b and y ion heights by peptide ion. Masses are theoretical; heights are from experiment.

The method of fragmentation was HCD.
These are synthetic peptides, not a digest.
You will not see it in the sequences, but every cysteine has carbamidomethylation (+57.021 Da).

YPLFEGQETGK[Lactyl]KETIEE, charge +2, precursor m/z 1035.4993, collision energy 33
    261.123 [100.0] (b2+)
    277.103 [12.8] (y2+)
    374.207 [56.4] (b3+)
    521.276 [26.9] (b4+)
    790.386 [14.0] (b13++)
    948.488 [12.8] (y7+)
    964.441 [24.2] (b8+)
    1005.510 [22.0] (y8+)
    1420.680 [33.6] (y12+)

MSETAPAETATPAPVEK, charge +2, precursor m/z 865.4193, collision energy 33
    147.113 [10.3] (y1+)
    276.155 [11.3] (y2+)
    472.277 [67.0] (y4+)
    543.314 [5.9] (y5+)
    605.819 [11.0] (y12++)
    640.366 [98.6] (y6+)
    688.297 [7.6] (b7+)
    741.414 [35.5] (y7+)
    812.451 [14.7] (y8+)
    913.499 [42.2] (y9+)
    1042.542 [11.0] (y10+)
    1210.631 [100.0] (y12+)
    1281.668 [7.3] (y13+)

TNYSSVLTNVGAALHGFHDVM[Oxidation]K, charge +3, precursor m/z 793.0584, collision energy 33
    147.113 [11.7] (y1+)
    216.098 [100.0] (b2+)
    294.148 [15.2] (y2+)
    379.161 [15.5] (b3+)
    393.217 [12.3] (y3+)
    466.193 [3.1] (b4+)
    493.729 [3.0] (y8++)
    508.244 [8.3] (y4+)
    550.271 [3.2] (y9++)
    645.302 [4.9] (y5+)
    649.819 [4.0] (y12++)
    652.294 [2.9] (b6+)
    699.353 [3.3] (y13++)
    756.375 [7.0] (y14++)
    792.371 [2.4] (y6+)
    806.899 [21.6] (y15++)
    849.392 [13.6] (y7+)
    863.441 [17.1] (y16++)
    912.975 [6.3] (y17++)
    956.491 [8.1] (y18++)
    986.451 [14.3] (y8+)
    1000.007 [11.6] (y19++)
    1081.539 [5.4] (y20++)
    1099.535 [5.5] (y9+)
    1170.572 [7.2] (y10+)
    1241.609 [5.3] (y11+)
    1298.631 [25.6] (y12+)
    1397.699 [4.9] (y13+)
    1511.742 [6.1] (y14+)
    1612.790 [3.9] (y15+)

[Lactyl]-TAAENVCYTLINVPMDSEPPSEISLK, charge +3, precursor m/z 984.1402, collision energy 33
    147.113 [7.6] (y1+)
    260.197 [3.4] (y2+)
    316.150 [0.9] (b3+)
    347.229 [12.2] (y3+)
    387.224 [2.5] (y7++)
    435.750 [9.5] (y8++)
    460.313 [6.2] (y4+)
    500.271 [1.0] (y9++)
    589.356 [2.2] (y5+)
    676.388 [2.2] (y6+)
    715.348 [1.3] (y13++)
    773.440 [9.9] (y7+)
    870.493 [100.0] (y8+)
    999.536 [6.4] (y9+)
    1086.568 [11.9] (y10+)
    1147.058 [1.3] (y20++)
    1201.595 [12.1] (y11+)
    1429.688 [1.7] (y13+)

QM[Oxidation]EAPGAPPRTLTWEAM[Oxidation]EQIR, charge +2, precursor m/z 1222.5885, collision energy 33
    175.119 [100.0] (y1+)
    288.203 [24.8] (y2+)
    1152.547 [20.0] (b11+)
    1752.837 [22.1] (b16+)

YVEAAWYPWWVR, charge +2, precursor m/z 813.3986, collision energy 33
    175.119 [25.7] (y1+)
    263.139 [49.7] (b2+)
    274.187 [7.1] (y2+)
    392.182 [23.5] (b3+)
    460.267 [8.1] (y3+)
    463.219 [14.5] (b4+)
    534.256 [6.1] (b5+)
    646.346 [5.2] (y4+)
    720.335 [4.9] (b6+)
    743.399 [98.0] (y5+)
    906.462 [79.1] (y6+)
    1092.541 [100.0] (y7+)
    1163.578 [61.6] (y8+)
    1234.616 [50.7] (y9+)
    1363.658 [62.5] (y10+)
    1462.727 [2.1] (y11+)

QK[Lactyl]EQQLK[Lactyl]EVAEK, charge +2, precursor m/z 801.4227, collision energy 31
    147.113 [81.5] (y1+)
    276.155 [43.0] (y2+)
    329.182 [46.0] (b2+)
    347.193 [100.0] (y3+)
    444.755 [3.1] (y7++)
    446.261 [51.4] (y4+)
    458.225 [38.9] (b3+)
    508.785 [0.4] (y8++)
    514.275 [5.0] (b7++)
    572.814 [1.7] (y9++)
    575.304 [55.7] (y5+)
    586.283 [24.9] (b4+)
    663.849 [1.9] (b10++)
    714.342 [4.1] (b5+)
    737.393 [23.2] (y11++)
    775.420 [78.4] (y6+)
    827.426 [12.0] (b6+)
    888.504 [51.8] (y7+)
    1016.562 [35.3] (y8+)
    1027.542 [1.1] (b7+)
    1144.621 [41.4] (y9+)
    1156.584 [1.1] (b8+)
    1255.653 [7.5] (b9+)
    1273.663 [45.5] (y10+)
    1326.690 [4.0] (b10+)
    1473.780 [3.1] (y11+)

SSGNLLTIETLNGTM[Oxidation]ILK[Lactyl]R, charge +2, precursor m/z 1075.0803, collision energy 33
    175.119 [100.0] (y1+)
    346.136 [41.3] (b4+)
    375.235 [31.7] (y2+)
    459.220 [70.2] (b5+)
    488.319 [26.6] (y3+)
    572.304 [12.8] (b6+)
    601.403 [13.0] (y4+)
    673.352 [14.2] (b7+)
    906.508 [28.2] (y7+)
    1020.551 [42.9] (y8+)
    1133.635 [27.4] (y9+)
    1234.682 [70.6] (y10+)
    1363.725 [91.1] (y11+)
    1476.809 [39.0] (y12+)
    1577.857 [81.5] (y13+)
    1690.941 [22.5] (y14+)

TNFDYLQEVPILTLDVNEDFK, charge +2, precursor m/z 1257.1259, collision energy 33
    147.113 [3.1] (y1+)
    216.098 [29.8] (b2+)
    294.181 [14.5] (y2+)
    363.166 [8.6] (b3+)
    409.208 [8.5] (y3+)
    478.193 [23.1] (b4+)
    538.251 [7.2] (y4+)
    641.257 [14.3] (b5+)
    652.294 [27.0] (y5+)
    751.362 [25.3] (y6+)
    754.341 [9.8] (b6+)
    866.389 [25.9] (y7+)
    882.399 [4.1] (b7+)
    979.473 [13.8] (y8+)
    1011.442 [9.3] (b8+)
    1080.521 [23.5] (y9+)
    1193.605 [18.8] (y10+)
    1306.689 [2.5] (y11+)
    1320.647 [0.9] (b11+)
    1403.742 [100.0] (y12+)
    1502.810 [13.4] (y13+)
    1631.853 [7.2] (y14+)
    1759.911 [3.0] (y15+)
    1872.995 [2.4] (y16+)

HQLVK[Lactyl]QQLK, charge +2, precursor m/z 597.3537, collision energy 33
    147.113 [22.5] (y1+)
    260.197 [14.5] (y2+)
    266.125 [75.7] (b2+)
    339.700 [15.3] (b5++)
    379.209 [20.9] (b3+)
    388.255 [11.2] (y3+)
    403.730 [11.5] (b6++)
    408.253 [3.6] (y6++)
    467.759 [7.3] (b7++)
    478.277 [28.4] (b4+)
    516.314 [17.1] (y4+)
    524.301 [4.9] (b8++)
    528.824 [2.5] (y8++)
    678.393 [23.8] (b5+)
    716.430 [41.4] (y5+)
    806.452 [25.2] (b6+)
    815.499 [37.6] (y6+)
    928.583 [100.0] (y7+)
    934.510 [24.5] (b7+)
    1047.595 [8.6] (b8+)
    1056.641 [46.7] (y8+)

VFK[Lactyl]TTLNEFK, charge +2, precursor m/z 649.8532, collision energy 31
    147.113 [15.6] (y1+)
    247.144 [10.8] (b2+)
    294.181 [14.0] (y2+)
    325.181 [1.8] (b5++)
    423.224 [5.8] (y3+)
    438.745 [0.2] (b7++)
    447.260 [9.5] (b3+)
    503.266 [0.6] (b8++)
    526.785 [6.0] (y8++)
    537.267 [9.8] (y4+)
    548.308 [2.8] (b4+)
    600.319 [7.8] (y9++)
    649.356 [100.0] (b5+)
    650.351 [80.2] (y5+)
    751.398 [19.4] (y6+)
    762.440 [0.2] (b6+)
    852.446 [40.5] (y7+)
    1005.525 [0.2] (b8+)
    1052.562 [27.4] (y8+)
    1152.594 [0.8] (b9+)
    1199.631 [2.0] (y9+)